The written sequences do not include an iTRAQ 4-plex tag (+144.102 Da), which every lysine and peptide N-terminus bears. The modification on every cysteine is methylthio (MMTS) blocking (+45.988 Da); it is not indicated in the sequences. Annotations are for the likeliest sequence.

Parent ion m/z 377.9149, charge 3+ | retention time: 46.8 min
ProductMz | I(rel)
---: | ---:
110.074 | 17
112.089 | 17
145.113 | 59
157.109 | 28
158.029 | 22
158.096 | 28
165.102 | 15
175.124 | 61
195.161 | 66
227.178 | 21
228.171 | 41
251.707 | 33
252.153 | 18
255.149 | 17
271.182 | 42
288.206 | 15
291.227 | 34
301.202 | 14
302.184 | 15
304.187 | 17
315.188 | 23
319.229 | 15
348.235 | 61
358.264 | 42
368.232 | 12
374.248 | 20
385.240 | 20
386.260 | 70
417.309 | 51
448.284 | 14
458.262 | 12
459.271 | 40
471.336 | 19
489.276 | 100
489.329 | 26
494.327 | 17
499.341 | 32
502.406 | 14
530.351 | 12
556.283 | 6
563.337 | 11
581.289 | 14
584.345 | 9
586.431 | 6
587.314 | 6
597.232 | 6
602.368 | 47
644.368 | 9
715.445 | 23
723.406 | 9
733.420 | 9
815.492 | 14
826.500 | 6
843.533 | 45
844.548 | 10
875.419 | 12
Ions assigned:
288.206 y2 +LR
489.276 y4 +SN
602.368 y5 +L
715.445 y6 +I
417.309 b1 +K
844.548 b5
157.109 y1-H2O
584.345 y5-H2O
First choice: KILSNLR
P(correct): 0.99
Chemical formula: C45[13C]6H94N14[15N]2O12 | Error: -13.3 ppm | Cleavages seen: 4 of 6 | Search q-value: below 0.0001 | From protein: Uncharacterized protein (DN052_07885, A0A2W1K320) | Position in protein: 285-291 | Protein's organism: Acidithiobacillus ferrooxidans | Precursor neutral mass: 1130.723 Da | Residues whose order the peaks leave open: S4-N5, L6-R7

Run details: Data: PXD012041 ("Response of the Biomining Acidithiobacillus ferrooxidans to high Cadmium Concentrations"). The material is from Acidithiobacillus ferrooxidans ATCC 53993. Sample conditions: strain: ATCC 53993; material: cells; itraq mix: control (114), adapted to 100 mM CdSO4 (115), 60 min shock in 75 mM CdSO4 (116). Proteolytic enzyme: trypsin. Acquisition was done on TripleTOF 5600.